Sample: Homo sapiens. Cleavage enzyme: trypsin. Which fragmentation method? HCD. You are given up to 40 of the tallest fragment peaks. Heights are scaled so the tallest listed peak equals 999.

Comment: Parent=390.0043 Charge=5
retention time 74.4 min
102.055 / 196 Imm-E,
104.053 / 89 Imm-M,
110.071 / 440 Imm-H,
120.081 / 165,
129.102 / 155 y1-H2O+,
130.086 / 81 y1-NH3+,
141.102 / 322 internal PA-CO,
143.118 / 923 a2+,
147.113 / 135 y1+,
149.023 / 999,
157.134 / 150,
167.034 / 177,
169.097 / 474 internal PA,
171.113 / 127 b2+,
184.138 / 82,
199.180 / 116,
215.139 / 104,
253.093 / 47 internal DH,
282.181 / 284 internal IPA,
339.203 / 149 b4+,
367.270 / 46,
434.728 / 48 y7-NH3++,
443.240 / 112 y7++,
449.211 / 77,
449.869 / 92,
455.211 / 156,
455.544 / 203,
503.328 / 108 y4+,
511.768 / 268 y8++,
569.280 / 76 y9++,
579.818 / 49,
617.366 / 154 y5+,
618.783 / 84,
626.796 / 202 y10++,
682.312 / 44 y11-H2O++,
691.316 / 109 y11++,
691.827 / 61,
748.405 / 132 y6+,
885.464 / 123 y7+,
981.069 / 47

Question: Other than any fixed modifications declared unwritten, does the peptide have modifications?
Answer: Yes. Present: deamidation on N8.

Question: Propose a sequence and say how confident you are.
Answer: GIPALIEN[Deamidated]DHHMNSIRK (confidence 0.99)

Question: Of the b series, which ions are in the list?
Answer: b2 and b4.

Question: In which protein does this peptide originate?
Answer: Glycogen debranching enzyme (AGL, P35573), residues 270 to 286.